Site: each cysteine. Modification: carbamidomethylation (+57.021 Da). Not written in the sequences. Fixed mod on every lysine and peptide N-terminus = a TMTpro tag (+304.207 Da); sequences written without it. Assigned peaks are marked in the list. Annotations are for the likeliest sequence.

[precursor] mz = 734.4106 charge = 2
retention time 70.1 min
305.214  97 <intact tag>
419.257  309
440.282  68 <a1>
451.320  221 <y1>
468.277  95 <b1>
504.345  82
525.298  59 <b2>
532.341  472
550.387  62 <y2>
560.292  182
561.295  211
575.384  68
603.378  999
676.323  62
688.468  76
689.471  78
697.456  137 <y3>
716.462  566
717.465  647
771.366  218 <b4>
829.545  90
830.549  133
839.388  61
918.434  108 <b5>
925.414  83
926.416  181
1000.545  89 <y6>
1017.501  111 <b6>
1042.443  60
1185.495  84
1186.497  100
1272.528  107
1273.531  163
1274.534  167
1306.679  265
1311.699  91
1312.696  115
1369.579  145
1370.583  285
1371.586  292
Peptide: YGMDFVK (prob. 99%)
Modifications: only the fixed ones; Molecular formula: C56[13C]14H108N10[15N]4O17S; Calculated monoisotopic mass: 1466.8089 Da; Mass error: -1.5 ppm; Explained intensity: 17%; Protein match: Orotidine 5'-phosphate decarboxylase (pyrF, Q6MIZ8); Residues: 50-56; Protein's organism: Bdellovibrio bacteriovorus; Order not fixed by the main ion series: M3-D4
Probable co-eluting peptide: NLALLPSGSDSYDTFHR [z=3] - b2 532.34, y4 560.29, b3 603.38, b4 716.46, b5 829.55, y7 925.41

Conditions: Taxonomy: Bdellovibrio bacteriovorus HD100. Peptides were generated by digestion with trypsin. Instrument: Orbitrap Fusion Lumos.